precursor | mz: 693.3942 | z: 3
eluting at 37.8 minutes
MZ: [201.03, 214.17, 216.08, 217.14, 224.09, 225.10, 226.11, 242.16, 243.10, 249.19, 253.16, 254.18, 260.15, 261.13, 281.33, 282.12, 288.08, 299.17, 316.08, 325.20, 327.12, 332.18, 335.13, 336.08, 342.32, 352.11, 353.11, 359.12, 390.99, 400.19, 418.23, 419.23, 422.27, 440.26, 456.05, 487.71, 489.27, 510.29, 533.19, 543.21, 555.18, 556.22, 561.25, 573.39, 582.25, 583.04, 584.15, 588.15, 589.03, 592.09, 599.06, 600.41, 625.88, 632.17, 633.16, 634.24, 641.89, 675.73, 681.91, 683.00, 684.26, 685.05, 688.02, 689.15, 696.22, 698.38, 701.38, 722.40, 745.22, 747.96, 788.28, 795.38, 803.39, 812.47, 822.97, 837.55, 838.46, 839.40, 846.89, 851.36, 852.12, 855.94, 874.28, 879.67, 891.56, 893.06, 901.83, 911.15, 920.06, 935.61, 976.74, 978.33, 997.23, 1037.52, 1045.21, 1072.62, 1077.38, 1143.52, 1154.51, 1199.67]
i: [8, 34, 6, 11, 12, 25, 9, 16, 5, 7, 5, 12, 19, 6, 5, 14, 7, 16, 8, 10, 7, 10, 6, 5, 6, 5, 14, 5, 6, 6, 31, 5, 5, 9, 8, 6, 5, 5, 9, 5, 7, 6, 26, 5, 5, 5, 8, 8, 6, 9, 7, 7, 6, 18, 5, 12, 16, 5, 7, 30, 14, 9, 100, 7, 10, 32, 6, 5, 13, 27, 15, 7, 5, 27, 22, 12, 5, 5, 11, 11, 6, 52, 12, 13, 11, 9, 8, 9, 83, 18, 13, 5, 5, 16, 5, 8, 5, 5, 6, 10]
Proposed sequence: DRLGIQPVPQHDIAIHLR
Estimated confidence: fairly confident, 95%
PTMs: none | Formula: C92H152N30O25 | Calculated mass: 2077.1545 Da | Precursor mass error: +3.0 ppm | Cleavages seen: 7 of 17 | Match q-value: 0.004
Assignments:
m/z 288.08: y2
m/z 722.40: y6
m/z 837.55: y7
m/z 1199.67: y10
m/z 600.41: y10++
m/z 698.38: y12++
m/z 555.18: b5
m/z 879.67: b8
m/z 440.26: b8++
m/z 976.74: b9
m/z 254.18: b2-H2O
m/z 838.46: y7 iso1

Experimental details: The biological material was derived from Bacillus subtilis subsp. subtilis NCIB 3610 = ATCC 6051 = DSM 10. The digestion used trypsin. Fragmentation mode: HCD. Fragments were measured at unit resolution, so match them within 0.5 m/z.